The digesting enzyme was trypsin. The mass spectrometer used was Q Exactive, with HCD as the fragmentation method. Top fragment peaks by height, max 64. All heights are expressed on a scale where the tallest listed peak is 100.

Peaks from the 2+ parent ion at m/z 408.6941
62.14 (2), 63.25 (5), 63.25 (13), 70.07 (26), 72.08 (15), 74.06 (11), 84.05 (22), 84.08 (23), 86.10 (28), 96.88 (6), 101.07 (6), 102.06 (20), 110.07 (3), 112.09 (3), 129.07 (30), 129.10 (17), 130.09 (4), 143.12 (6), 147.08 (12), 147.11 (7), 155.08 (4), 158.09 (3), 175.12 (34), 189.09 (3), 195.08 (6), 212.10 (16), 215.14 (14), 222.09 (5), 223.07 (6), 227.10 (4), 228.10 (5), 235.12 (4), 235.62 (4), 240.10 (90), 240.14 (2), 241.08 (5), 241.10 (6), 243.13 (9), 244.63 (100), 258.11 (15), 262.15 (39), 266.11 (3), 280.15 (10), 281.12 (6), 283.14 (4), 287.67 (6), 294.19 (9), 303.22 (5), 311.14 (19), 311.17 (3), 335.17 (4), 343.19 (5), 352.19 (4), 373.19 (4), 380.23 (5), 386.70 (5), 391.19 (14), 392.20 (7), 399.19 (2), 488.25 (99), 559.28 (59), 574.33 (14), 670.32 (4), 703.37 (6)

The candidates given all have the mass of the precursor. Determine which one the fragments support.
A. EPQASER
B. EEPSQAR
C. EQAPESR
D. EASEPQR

C, which is EQAPESR.

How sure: high
Assignments: y1 at 175.12 | y2 at 262.15 | y3 at 391.19 | y4 at 488.25 | y4^2 at 244.63 | y5 at 559.28 | y5^2 at 280.15 | b2 at 258.11 | y1-NH3 at 158.09 | y3-H2O at 373.19 | y4-H2O^2 at 235.62 | y6-H2O^2 at 335.17 | b2-H2O at 240.10 | b2-NH3 at 241.08 | b3-H2O at 311.14 | a1 at 102.06 | internal PE at 227.10 | P immonium at 70.07 | E-H2O immonium at 84.05 | Q immonium at 101.07 | R-NH3 immonium at 112.09